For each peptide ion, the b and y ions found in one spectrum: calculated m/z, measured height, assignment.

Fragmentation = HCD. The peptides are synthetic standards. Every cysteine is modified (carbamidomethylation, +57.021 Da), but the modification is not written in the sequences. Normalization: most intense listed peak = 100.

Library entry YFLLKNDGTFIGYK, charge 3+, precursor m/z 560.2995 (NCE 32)
```
147.113 Th / 25 [y(1)]
310.176 Th / 15 [y(2)]
311.139 Th / 63 [b(2)]
314.179 Th / 3 [y(5)++]
367.198 Th / 69 [y(3)]
424.223 Th / 13 [b(3)]
476.250 Th / 1 [b(8)++]
480.282 Th / 37 [y(4)]
571.796 Th / 100 [y(10)++]
627.350 Th / 35 [y(5)]
628.338 Th / 60 [y(11)++]
684.880 Th / 79 [y(12)++]
728.398 Th / 14 [y(6)]
758.414 Th / 56 [y(13)++]
779.445 Th / 1 [b(6)]
785.419 Th / 39 [y(7)]
894.472 Th / 2 [b(7)]
900.446 Th / 28 [y(8)]
951.493 Th / 3 [b(8)]
1014.489 Th / 96 [y(9)]
1052.541 Th / 4 [b(9)]
1142.584 Th / 37 [y(10)]
1255.668 Th / 6 [y(11)]
```

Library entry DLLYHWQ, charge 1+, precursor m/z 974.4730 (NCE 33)
```
147.076 Th / 13 [y(1)]
229.118 Th / 62 [b(2)]
333.156 Th / 45 [y(2)]
342.202 Th / 100 [b(3)]
470.215 Th / 100 [y(3)]
505.266 Th / 17 [b(4)]
633.278 Th / 19 [y(4)]
642.325 Th / 76 [b(5)]
746.362 Th / 6 [y(5)]
828.404 Th / 25 [b(6)]
859.446 Th / 2 [y(6)]
```

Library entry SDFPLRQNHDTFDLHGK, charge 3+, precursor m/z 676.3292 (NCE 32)
```
147.113 Th / 68 [y(1)]
203.066 Th / 52 [b(2)]
204.134 Th / 80 [y(2)]
341.193 Th / 47 [y(3)]
350.135 Th / 17 [b(3)]
454.277 Th / 51 [y(4)]
535.257 Th / 27 [y(9)++]
548.270 Th / 27 [b(9)++]
569.304 Th / 18 [y(5)]
605.784 Th / 45 [b(10)++]
656.307 Th / 16 [y(11)++]
716.373 Th / 28 [y(6)]
734.358 Th / 14 [y(12)++]
787.355 Th / 92 [b(13)++]
790.900 Th / 20 [y(13)++]
817.420 Th / 51 [y(7)]
839.426 Th / 100 [y(14)++]
843.897 Th / 22 [b(14)++]
912.427 Th / 10 [b(15)++]
912.961 Th / 23 [y(15)++]
932.447 Th / 37 [y(8)]
940.937 Th / 8 [b(16)++]
958.474 Th / 37 [b(8)]
1573.703 Th / 6 [b(13)]
```

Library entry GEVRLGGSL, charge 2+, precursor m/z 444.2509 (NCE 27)
```
132.102 Th / 77 [y(1)]
187.071 Th / 46 [b(2)]
219.134 Th / 37 [y(2)]
276.155 Th / 4 [y(3)]
286.140 Th / 3 [b(3)]
306.677 Th / 1 [b(6)++]
333.177 Th / 2 [y(4)]
351.219 Th / 1 [y(7)++]
378.704 Th / 5 [b(8)++]
442.241 Th / 27 [b(4)]
446.261 Th / 6 [y(5)]
555.325 Th / 14 [b(5)]
602.362 Th / 45 [y(6)]
612.346 Th / 23 [b(6)]
669.368 Th / 56 [b(7)]
701.430 Th / 95 [y(7)]
756.400 Th / 100 [b(8)]
```

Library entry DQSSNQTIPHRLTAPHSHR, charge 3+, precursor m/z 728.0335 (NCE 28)
```
175.119 Th / 5 [y(1)]
244.093 Th / 20 [b(2)]
317.164 Th / 2 [y(5)++]
331.125 Th / 5 [b(3)]
532.200 Th / 2 [b(5)]
537.799 Th / 4 [y(9)++]
606.329 Th / 3 [y(10)++]
632.805 Th / 2 [b(11)++]
633.322 Th / 6 [y(5)]
654.855 Th / 100 [y(11)++]
660.258 Th / 2 [b(6)]
689.347 Th / 2 [b(12)++]
704.359 Th / 3 [y(6)]
711.397 Th / 12 [y(12)++]
739.871 Th / 1 [b(13)++]
761.306 Th / 2 [b(7)]
761.921 Th / 21 [y(13)++]
775.390 Th / 1 [b(14)++]
805.406 Th / 2 [y(7)]
825.950 Th / 13 [y(14)++]
882.972 Th / 16 [y(15)++]
918.490 Th / 3 [y(8)]
926.488 Th / 20 [y(16)++]
970.004 Th / 52 [y(17)++]
```

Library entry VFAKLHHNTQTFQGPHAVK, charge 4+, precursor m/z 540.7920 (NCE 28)
```
147.113 Th / 30 [y(1)]
247.144 Th / 23 [b(2)]
276.169 Th / 7 [y(5)++]
304.679 Th / 7 [y(6)++]
317.218 Th / 7 [y(3)]
318.181 Th / 7 [b(3)]
417.243 Th / 13 [b(7)++]
474.264 Th / 7 [b(8)++]
488.916 Th / 20 [y(13)+++]
534.603 Th / 30 [y(14)+++]
551.330 Th / 13 [y(5)]
572.297 Th / 7 [y(15)+++]
588.817 Th / 17 [b(10)++]
608.352 Th / 47 [y(6)]
614.996 Th / 10 [y(16)+++]
615.317 Th / 17 [b(16)+++]
638.675 Th / 83 [y(17)+++]
638.996 Th / 100 [b(17)+++]
639.341 Th / 83 [b(11)++]
664.341 Th / 7 [y(12)++]
672.018 Th / 17 [b(18)+++]
687.697 Th / 47 [y(18)+++]
712.875 Th / 13 [b(12)++]
732.871 Th / 17 [y(13)++]
736.410 Th / 30 [y(7)]
883.478 Th / 10 [y(8)]
984.526 Th / 10 [y(9)]
```

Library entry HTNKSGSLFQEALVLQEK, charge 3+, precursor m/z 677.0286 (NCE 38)
```
147.113 Th / 43 [y(1)]
239.114 Th / 44 [b(2)]
353.157 Th / 12 [b(3)]
404.214 Th / 50 [y(3)]
481.252 Th / 13 [b(4)]
486.749 Th / 6 [b(9)++]
517.298 Th / 100 [y(4)]
550.778 Th / 6 [b(10)++]
615.299 Th / 11 [b(11)++]
616.366 Th / 53 [y(5)]
625.305 Th / 12 [b(6)]
650.818 Th / 14 [b(12)++]
712.337 Th / 13 [b(7)]
729.451 Th / 41 [y(6)]
800.488 Th / 38 [y(7)]
825.421 Th / 20 [b(8)]
929.530 Th / 37 [y(8)]
972.490 Th / 14 [b(9)]
1057.589 Th / 7 [y(9)]
1100.548 Th / 8 [b(10)]
```

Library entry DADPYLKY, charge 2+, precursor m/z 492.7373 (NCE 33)
```
182.081 Th / 18 [y(1)]
187.071 Th / 100 [b(2)]
293.665 Th / 1 [y(4)++]
302.098 Th / 29 [b(3)]
310.176 Th / 61 [y(2)]
342.192 Th / 43 [y(5)++]
399.151 Th / 6 [b(4)]
399.705 Th / 3 [y(6)++]
423.260 Th / 26 [y(3)]
562.214 Th / 3 [b(5)]
586.324 Th / 15 [y(4)]
675.298 Th / 4 [b(6)]
683.376 Th / 56 [y(5)]
798.403 Th / 10 [y(6)]
```

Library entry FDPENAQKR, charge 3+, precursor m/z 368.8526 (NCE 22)
```
175.119 Th / 1 [y(1)]
263.103 Th / 12 [b(2)]
308.680 Th / 1 [y(5)++]
373.201 Th / 2 [y(6)++]
421.728 Th / 100 [y(7)++]
479.241 Th / 13 [y(8)++]
502.310 Th / 1 [y(4)]
616.353 Th / 6 [y(5)]
745.395 Th / 3 [y(6)]
```

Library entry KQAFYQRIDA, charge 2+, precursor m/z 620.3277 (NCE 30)
```
257.161 Th / 10 [b(2)]
461.748 Th / 8 [b(7)++]
474.267 Th / 7 [y(4)]
556.280 Th / 6 [y(9)++]
575.804 Th / 18 [b(9)++]
602.326 Th / 15 [y(5)]
765.389 Th / 27 [y(6)]
766.388 Th / 12 [b(6)]
912.457 Th / 33 [y(7)]
983.495 Th / 100 [y(8)]
1111.553 Th / 57 [y(9)]
```

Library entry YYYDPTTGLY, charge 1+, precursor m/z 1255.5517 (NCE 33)
```
182.081 Th / 8 [y(1)]
295.165 Th / 15 [y(2)]
327.134 Th / 91 [b(2)]
352.187 Th / 5 [y(3)]
453.234 Th / 12 [y(4)]
490.197 Th / 11 [b(3)]
605.224 Th / 34 [b(4)]
651.335 Th / 100 [y(6)]
702.277 Th / 6 [b(5)]
766.362 Th / 4 [y(7)]
803.325 Th / 5 [b(6)]
904.372 Th / 5 [b(7)]
961.394 Th / 12 [b(8)]
1074.478 Th / 8 [b(9)]
```